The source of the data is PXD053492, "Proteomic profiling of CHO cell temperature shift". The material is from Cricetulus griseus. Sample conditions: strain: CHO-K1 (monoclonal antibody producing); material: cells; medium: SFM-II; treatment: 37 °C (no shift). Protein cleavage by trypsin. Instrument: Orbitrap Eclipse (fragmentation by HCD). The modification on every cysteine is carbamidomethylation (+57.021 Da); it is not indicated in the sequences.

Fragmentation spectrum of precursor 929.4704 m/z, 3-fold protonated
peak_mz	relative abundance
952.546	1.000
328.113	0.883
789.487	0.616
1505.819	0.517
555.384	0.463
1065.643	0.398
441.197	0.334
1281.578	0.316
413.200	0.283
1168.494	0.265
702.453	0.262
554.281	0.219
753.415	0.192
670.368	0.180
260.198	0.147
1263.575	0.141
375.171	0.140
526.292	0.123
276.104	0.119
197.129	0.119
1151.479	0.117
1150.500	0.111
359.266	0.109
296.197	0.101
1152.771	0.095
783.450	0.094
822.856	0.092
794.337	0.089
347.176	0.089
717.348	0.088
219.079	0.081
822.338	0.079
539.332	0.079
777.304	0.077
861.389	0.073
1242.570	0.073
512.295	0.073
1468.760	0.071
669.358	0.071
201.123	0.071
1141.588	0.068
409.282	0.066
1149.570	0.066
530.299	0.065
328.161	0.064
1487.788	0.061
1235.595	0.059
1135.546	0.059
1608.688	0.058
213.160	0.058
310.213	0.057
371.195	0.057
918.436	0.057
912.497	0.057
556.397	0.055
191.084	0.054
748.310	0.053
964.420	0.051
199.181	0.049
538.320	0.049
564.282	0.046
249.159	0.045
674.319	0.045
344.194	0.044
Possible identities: {"SMGVISDGNSYGIPDDLLYSFPVVIK": "high"}
Chemical formula: C127H196N28O40S; Calculated monoisotopic mass: 2785.3884 Da; Precursor mass error: +0.3 ppm; Intensity explained: 75%; Cleavages seen: 14 of 25; Protein: Malate dehydrogenase (Mdh1, G3HDQ2); Protein positions: 268-293; Protein's organism: Cricetulus griseus; Specificity: one end was not made by the enzyme; Residues the ladder does not order: S1-M2, I5-N9, S10-G12, P14-D16, P22-V23, I25-K26
Identified fragments:
- y8, 952.55
- int. PDD, 328.11
- y7, 789.49
- y13, 1505.82
- y5, 555.38
- y9, 1065.64
- int. IPDD, 441.20
- b13, 1281.58
- b12, 1168.49
- y6, 702.45
- int. PDDLL, 554.28
- y13(2+), 753.42
- y2, 260.20
- b13-18, 1263.58
- b4, 375.17
- b3, 276.10
- int. PV, 197.13
- b12-17, 1151.48
- b12-18, 1150.50
- y3, 359.27
- int. PVV, 296.20
- a4, 347.18
- int. PDDLLY, 717.35
- b2, 219.08
- b9, 861.39
- int. IS, 201.12
- int. PVVI, 409.28
- y13-18, 1487.79
- b16, 1608.69
- int. VI, 213.16
- a2, 191.08
- int. FPV, 344.19